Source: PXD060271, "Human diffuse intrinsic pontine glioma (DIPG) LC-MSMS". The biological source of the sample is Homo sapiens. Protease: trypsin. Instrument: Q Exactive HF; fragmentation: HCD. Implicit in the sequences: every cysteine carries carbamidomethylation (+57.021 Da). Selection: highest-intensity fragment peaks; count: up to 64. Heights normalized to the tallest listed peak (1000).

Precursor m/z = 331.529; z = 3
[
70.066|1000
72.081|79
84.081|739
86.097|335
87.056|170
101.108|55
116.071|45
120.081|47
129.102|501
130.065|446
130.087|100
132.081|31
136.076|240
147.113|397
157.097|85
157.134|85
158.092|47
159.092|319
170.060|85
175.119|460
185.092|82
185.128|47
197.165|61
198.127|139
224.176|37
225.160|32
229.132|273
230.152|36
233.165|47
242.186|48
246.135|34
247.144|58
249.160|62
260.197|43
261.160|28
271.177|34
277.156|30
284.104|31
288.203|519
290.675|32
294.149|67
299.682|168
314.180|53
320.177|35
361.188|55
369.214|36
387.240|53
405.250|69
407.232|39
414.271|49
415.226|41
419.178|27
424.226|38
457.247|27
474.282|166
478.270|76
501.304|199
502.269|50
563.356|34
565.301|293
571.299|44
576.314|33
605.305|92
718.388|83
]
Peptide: KLYNWLR
P(correct): 0.99
Formula: C48H73N13O10; Calculated mass: 991.5603 Da; Intensity explained: 43%; Neutral mass: 991.565 Da
Fragment annotation: y1 (175.119) | y2 (288.203) | y3 (474.282) | b2 (242.186) | b3 (405.250) | y1-NH3 (158.092) | y2-NH3 (271.177) | y3-NH3^2+ (229.132) | y4-NH3 (571.299) | y6-NH3^2+ (424.226) | b2-H2O (224.176) | b2-NH3 (225.160) | b3-H2O (387.240) | b4-NH3 (502.269) | a1 (101.108) | immonium K-NH3 (84.081) | immonium L/I (86.097) | immonium N (87.056) | immonium Y (136.076) | immonium W (159.092)